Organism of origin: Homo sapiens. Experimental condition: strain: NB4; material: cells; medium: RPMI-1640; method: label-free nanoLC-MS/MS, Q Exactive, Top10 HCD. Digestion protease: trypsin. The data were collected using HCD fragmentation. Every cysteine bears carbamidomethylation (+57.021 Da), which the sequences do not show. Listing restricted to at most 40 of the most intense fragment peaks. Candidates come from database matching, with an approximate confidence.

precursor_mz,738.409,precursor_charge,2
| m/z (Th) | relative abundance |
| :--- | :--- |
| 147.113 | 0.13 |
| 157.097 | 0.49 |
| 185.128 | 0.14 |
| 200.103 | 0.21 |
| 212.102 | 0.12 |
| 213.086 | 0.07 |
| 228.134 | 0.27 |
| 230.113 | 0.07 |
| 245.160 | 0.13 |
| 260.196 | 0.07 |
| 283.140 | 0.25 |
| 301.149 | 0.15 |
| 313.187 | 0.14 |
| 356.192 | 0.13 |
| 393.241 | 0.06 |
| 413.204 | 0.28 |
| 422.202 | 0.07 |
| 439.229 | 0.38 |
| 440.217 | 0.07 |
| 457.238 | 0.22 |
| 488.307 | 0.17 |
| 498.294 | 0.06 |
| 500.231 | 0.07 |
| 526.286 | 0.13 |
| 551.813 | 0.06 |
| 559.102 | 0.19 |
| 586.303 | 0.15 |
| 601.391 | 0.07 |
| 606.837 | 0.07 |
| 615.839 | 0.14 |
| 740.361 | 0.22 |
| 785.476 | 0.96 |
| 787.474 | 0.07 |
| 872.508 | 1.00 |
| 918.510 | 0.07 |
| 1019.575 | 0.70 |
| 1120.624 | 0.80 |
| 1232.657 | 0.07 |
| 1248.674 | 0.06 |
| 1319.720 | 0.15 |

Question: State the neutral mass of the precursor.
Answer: The m/z less the proton mass (1.00728), all multiplied by 2, is 1474.803 Da.

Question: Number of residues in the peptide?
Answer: Residue count: 13.

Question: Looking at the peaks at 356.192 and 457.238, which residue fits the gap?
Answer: The residue matching the gap of 101.046 is threonine (T), residue mass 101.048.

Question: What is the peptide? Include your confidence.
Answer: [Carbamyl]-LAQTFSPSIDILK
Match confidence: firm

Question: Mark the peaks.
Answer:
* 147.113 = y1
* 157.097 = b1
* 200.103 = int. AQ
* 212.102 = int. QT-H2O
* 228.134 = b2
* 230.113 = int. QT
* 260.196 = y2
* 283.140 = int. AQT-H2O
* 301.149 = int. AQT
* 356.192 = b3
* 393.241 = y7(2+)
* 413.204 = int. PSID
* 439.229 = b4-H2O
* 440.217 = b4-NH3
* 457.238 = b4
* 488.307 = y4
* 526.286 = int. PSIDI
* 551.813 = y10-H2O(2+)
* 586.303 = b5-H2O
* 601.391 = y5
* 615.839 = y11-H2O(2+)
* 785.476 = y7
* 872.508 = y8
* 1019.575 = y9
* 1120.624 = y10
* 1248.674 = y11
* 1319.720 = y12

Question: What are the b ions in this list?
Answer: b1, b2, b3 and b4.

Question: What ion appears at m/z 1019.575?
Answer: At m/z 1019.575: y9, corresponding to the last 9 residues (FSPSIDILK), charge 1+.